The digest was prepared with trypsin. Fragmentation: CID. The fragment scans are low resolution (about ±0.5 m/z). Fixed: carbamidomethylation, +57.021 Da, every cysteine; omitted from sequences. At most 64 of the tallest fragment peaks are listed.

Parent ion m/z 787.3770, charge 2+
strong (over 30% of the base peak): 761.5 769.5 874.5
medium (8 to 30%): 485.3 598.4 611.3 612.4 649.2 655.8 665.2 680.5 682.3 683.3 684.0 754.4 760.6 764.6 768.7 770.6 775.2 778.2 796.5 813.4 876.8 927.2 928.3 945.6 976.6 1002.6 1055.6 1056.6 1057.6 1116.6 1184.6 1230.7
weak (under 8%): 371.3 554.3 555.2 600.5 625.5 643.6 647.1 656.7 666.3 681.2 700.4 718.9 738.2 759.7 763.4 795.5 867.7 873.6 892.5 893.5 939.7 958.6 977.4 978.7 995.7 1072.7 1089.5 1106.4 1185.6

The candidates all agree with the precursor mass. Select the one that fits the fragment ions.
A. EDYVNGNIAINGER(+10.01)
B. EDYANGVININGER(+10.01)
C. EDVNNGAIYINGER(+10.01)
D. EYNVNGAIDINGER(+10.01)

Answer: C

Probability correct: 0.99
Fragment ions: 371.3 [y3], 485.3 [y4], 554.3 [b5-H2O], 555.2 [b5-NH3], 598.4 [y5], 611.3 [b6-H2O], 682.3 [b7-H2O], 700.4 [b7], 761.5 [y6], 795.5 [b8-H2O], 796.5 [b8-NH3], 813.4 [b8], 874.5 [y7], 945.6 [y8], 958.6 [b9-H2O], 976.6 [b9], 1002.6 [y9], 1072.7 [b10-NH3], 1089.5 [b10], 1116.6 [y10], 1230.7 [y11]